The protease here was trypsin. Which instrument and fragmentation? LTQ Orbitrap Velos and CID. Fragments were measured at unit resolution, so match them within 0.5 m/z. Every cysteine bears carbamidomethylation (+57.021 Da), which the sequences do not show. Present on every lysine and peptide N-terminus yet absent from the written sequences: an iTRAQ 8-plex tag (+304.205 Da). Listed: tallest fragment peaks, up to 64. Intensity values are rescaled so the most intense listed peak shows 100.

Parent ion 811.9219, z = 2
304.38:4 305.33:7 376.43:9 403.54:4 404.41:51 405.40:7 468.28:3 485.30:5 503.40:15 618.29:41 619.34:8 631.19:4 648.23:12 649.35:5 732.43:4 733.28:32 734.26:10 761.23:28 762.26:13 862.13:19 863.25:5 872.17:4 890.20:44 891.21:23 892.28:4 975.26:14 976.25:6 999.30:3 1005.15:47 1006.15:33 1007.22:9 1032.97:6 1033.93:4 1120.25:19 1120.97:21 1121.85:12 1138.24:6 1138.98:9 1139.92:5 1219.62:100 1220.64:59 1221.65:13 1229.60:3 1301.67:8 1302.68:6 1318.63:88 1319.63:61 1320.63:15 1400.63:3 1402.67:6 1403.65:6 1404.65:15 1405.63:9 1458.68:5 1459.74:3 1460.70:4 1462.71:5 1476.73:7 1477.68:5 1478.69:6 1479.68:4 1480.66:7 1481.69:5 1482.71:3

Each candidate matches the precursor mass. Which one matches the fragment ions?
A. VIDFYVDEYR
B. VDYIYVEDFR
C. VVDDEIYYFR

C, which is VVDDEIYYFR.

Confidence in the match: 0.99
Ions assigned: y(9) at 1219.62, y(9) isotope at 1220.64, b(1) at 404.41, y(7) at 1005.15, y(6) at 890.20, b(3) at 618.29, y(7) isotope at 1006.15, b(4) at 733.28, y(5) at 761.23, y(6) isotope at 891.21, y(8) at 1120.25, b(5) at 862.13, b(2) or y(7)^2+ at 503.40, b(6) at 975.26, y(5) isotope at 762.26, y(4) at 648.23, b(4) isotope at 734.26, b(3) isotope at 619.34, b(8) at 1301.67, b(1) isotope at 405.40, b(8) isotope at 1302.68, b(6) isotope at 976.25, b(5) isotope at 863.25, y(4) isotope at 649.35, y(4)-NH3 at 631.19